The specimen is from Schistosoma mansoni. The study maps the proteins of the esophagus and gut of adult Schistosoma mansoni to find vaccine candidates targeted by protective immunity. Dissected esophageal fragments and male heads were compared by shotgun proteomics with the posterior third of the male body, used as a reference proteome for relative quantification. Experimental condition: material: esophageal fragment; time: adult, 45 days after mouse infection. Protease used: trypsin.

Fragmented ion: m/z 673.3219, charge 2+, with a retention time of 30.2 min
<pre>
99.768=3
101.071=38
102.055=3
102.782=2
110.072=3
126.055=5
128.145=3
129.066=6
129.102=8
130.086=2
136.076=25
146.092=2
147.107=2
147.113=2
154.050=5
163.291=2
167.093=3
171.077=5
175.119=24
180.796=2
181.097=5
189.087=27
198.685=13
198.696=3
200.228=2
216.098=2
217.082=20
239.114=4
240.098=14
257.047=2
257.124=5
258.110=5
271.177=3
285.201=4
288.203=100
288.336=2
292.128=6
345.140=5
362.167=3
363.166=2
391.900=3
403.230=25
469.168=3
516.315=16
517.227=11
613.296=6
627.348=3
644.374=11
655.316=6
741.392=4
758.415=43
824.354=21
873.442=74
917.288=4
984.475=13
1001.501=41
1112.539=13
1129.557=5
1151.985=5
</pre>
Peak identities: 175.119 [y(1) +R] | 288.203 [y(2) +I] | 403.230 [y(3) +D] | 516.315 [y(4) +L] | 644.374 [y(5) +Q] | 758.415 [y(6) +N] | 873.442 [y(7) +D] | 1001.501 [y(8) +Q] | 1129.557 [y(9) +Q] | 217.082 [b(2) +SE] | 345.140 [b(3) +Q] | 271.177 [y(2)-NH3] | 627.348 [y(5)-NH3] | 741.392 [y(6)-NH3] | 984.475 [y(8)-NH3] | 1112.539 [y(9)-NH3] | 189.087 [a(2)] | 240.098 [internal EQ-H2O] | 257.124 [internal QQ] | 258.110 [internal EQ] | 101.071 [imm. Q] | 102.055 [imm. E]
Possible identities:
#1 SEQQDNQLDIR, 99%
Modifications: none
Precursor error: +1.7 ppm
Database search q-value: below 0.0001
Protein match: ATP-binding cassette sub-family F member 1 (C4QJ35)
Location: 438-448
Residues the ladder does not order: S1-E2